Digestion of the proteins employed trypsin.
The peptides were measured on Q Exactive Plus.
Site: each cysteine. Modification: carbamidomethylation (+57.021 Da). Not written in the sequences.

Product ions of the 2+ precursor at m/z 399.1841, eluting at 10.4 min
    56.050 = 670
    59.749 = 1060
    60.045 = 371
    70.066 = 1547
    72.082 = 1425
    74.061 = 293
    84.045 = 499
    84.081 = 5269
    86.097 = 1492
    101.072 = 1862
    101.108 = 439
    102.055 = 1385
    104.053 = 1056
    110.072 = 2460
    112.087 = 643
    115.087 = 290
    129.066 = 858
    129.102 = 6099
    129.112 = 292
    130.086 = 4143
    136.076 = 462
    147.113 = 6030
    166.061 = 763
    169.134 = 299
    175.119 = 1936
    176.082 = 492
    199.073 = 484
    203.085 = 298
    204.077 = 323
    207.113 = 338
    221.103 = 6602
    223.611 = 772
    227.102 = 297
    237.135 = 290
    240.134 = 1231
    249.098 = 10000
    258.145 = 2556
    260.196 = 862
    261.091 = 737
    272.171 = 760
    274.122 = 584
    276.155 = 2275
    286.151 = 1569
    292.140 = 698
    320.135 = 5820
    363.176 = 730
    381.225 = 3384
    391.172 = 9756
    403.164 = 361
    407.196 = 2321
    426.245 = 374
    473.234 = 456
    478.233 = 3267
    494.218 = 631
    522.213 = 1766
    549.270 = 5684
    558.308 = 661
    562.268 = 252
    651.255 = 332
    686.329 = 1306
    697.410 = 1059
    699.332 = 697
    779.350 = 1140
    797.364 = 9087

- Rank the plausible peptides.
  [-17.0265]-QHAAMEK, 99%

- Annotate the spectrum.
  84.045 is a1, 84.081 is K-NH3 immonium, 101.072 is Q immonium, 101.108 is K immonium, 102.055 is E immonium, 104.053 is M immonium, 110.072 is H immonium, 129.102 is y1-H2O, 130.086 is y1-NH3, 147.113 is y1, 203.085 is int AM, 221.103 is a2, 249.098 is b2, 258.145 is y2-H2O, 261.091 is int ME, 274.122 is int AAM, 276.155 is y2, 292.140 is a3, 320.135 is b3, 363.176 is a4, 391.172 is b4, 403.164 is int AAME, 407.196 is y3, 478.233 is y4, 494.218 is a5, 522.213 is b5, 549.270 is y5, 651.255 is b6, 686.329 is y6, 797.364 is parent